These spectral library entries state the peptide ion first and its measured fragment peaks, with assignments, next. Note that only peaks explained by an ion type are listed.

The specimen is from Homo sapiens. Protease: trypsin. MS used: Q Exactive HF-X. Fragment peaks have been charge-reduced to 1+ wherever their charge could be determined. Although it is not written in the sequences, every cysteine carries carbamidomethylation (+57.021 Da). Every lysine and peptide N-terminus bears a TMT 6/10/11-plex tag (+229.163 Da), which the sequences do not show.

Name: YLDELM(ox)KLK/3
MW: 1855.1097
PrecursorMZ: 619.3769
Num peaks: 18
136.076 16 imm(Y)
230.171 100 whole tag
365.240 9 a1
376.277 36 y1
393.235 15 b1
489.361 12 y2
506.320 9 b2
621.347 25 b3
722.393 5 a4
750.390 12 b4
846.620 7 y3
863.474 5 b5
929.658 9 y4-CH4SO
1042.744 6 y5-CH4SO
1171.785 17 y6-CH4SO
1286.813 6 y7-CH4SO
1303.770 5 b7-CH4SO
1399.896 12 y8-CH4SO
Est. probability: 99%

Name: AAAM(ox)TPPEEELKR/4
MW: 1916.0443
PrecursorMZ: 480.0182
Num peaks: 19
102.055 8 imm(E)
175.120 25 y1
227.103 5 int. PE
230.171 45 whole tag
273.213 5 a1
301.208 11 b1
344.250 5 a2
372.246 34 b2
415.288 8 a3
443.283 72 b3
526.321 9 b4-CH4SO
590.319 14 b4
645.463 6 y3
774.505 7 y4
903.549 11 y5
1032.593 9 y6
1112.618 5 y7-NH3
1129.645 100 y7
1226.698 41 y8
Est. probability: 99%

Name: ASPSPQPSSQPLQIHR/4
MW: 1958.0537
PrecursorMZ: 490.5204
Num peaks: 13
110.072 18 imm(H)
175.119 35 y1
230.171 100 whole tag
301.208 21 b1
388.240 65 b2
425.263 12 y3
544.331 26 a4
553.322 14 y4
554.316 27 b4-H2O
572.326 76 b4
666.405 13 y5
763.459 66 y6
1065.583 12 y9
Est. probability: 99%

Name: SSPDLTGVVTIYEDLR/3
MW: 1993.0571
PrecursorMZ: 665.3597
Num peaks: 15
136.076 47 imm(Y)
175.119 37 y1
230.171 100 whole tag
288.204 97 y2
317.206 18 b1
404.235 21 b2
616.317 90 b4
695.338 27 y5
729.400 20 b5
812.437 27 b6-H2O
830.448 15 b6
869.459 30 b7-H2O
887.470 50 b7
909.471 29 y7
1008.540 18 y8
Est. probability: 99%